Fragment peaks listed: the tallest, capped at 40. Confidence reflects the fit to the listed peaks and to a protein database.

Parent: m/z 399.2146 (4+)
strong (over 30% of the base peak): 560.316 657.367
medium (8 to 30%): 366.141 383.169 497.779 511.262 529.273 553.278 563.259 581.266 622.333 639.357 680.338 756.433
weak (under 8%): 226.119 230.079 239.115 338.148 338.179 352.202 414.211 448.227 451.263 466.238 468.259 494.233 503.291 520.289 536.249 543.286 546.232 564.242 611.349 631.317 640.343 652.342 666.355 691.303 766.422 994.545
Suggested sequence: GSLDNITHVPGGGNKK
Estimated probability: 90%
Elemental formula: C67H112N22O23; Precursor error: +1.4 ppm; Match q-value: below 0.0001; Protein: Microtubule-associated protein tau (MAPT, P10636); Termini: one end was not made by the enzyme; Residues whose order the peaks leave open: G1-D4, N5-I6, T7-H8, G12-K16
What each peak is: 230.079 int(DN), 239.115 int(TH), 383.169 int(PGGGN), 466.238 int(NITH), 497.779 y10++, 503.291 y5+, 511.262 int(PGGGNK), 543.286 y6-NH3+, 560.316 y6+, 611.349 y12++, 640.343 y7-NH3+, 657.367 y7+, 756.433 y8+, 994.545 y10+

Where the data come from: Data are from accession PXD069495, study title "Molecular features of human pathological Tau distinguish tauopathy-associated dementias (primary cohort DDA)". The origin of the sample is Homo sapiens. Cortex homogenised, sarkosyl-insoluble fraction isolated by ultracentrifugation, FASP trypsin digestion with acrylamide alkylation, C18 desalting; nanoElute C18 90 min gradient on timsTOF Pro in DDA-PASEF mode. Sample details: material: cerebral cortex; clinical group: chronic traumatic encephalopathy; extract: sarkosyl-insoluble fraction. Digestion: trypsin. Which instrument? timsTOF Pro.